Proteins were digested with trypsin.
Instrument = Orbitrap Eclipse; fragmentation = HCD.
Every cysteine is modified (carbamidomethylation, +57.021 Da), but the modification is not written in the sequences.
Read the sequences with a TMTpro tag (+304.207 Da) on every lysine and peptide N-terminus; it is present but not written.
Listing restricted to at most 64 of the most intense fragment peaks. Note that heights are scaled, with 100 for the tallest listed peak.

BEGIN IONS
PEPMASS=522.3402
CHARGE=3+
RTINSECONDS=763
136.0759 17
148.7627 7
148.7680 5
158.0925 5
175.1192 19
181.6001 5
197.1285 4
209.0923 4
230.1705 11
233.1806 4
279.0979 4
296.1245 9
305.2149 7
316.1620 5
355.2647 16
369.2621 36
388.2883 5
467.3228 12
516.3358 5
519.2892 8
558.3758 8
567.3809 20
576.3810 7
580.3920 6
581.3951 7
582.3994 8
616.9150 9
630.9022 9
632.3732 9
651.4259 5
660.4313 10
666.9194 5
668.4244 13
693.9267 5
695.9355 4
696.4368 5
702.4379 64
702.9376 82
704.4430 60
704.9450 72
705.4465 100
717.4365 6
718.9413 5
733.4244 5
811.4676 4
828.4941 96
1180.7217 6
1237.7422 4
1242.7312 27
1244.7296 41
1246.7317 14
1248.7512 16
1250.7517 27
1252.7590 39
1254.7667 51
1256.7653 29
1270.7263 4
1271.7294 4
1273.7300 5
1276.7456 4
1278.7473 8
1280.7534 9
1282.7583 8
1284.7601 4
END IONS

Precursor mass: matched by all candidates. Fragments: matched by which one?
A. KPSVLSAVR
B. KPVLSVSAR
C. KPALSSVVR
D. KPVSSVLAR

Option B.

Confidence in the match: 0.99
Peak assignments:
158.0925,y1-17
175.1192,y1
305.2149,whole tag
316.1620,y3-17
369.2621,b1(2+)
467.3228,b3(2+)
516.3358,prec-18(3+)
519.2892,y5
558.3758,b5-18(2+)
567.3809,b5(2+)
616.9150,b6(2+)
632.3732,y6
651.4259,b7-18(2+)
660.4313,b7(2+)
811.4676,y8-17
828.4941,y8